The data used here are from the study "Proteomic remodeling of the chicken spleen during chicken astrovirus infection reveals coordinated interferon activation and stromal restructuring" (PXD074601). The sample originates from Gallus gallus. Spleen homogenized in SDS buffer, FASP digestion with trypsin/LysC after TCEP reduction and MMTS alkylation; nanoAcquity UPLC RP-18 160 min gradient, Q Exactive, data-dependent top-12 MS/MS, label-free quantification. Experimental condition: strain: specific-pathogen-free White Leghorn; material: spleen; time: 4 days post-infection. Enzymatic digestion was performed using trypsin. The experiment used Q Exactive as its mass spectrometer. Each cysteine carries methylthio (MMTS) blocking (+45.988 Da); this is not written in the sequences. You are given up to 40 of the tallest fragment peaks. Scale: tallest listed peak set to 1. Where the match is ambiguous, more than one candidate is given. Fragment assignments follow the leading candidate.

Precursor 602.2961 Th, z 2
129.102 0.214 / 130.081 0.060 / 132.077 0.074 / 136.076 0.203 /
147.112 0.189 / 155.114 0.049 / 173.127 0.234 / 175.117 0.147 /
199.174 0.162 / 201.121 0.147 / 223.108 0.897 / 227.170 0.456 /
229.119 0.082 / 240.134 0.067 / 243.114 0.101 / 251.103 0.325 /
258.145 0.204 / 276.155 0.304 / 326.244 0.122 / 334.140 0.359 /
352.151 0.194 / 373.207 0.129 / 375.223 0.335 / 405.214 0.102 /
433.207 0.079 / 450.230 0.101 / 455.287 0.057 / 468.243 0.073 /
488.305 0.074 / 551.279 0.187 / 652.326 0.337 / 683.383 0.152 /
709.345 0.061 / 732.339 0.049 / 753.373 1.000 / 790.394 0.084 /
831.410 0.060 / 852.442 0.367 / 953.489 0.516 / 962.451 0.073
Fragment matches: y1 = 175.117, y4 = 450.230, y5 = 551.279, y6 = 652.326, y7 = 753.373, y8 = 852.442, y9 = 953.489, b2 = 251.103, b3 = 352.151, y9-H2O 2+ = 468.243, b3-H2O = 334.140, b4-H2O = 433.207, a2 = 223.108, internal-TV-CO = 173.127, internal-TV = 201.121, immonium Y = 136.076
Possible peptides:
* SYTVTTTSSTR | 99%
Molecular formula: C49H82N14O21 | Monoisotopic mass: 1202.5779 Da | Mass error: -0.2 ppm | Bonds covered: 7 of 10 | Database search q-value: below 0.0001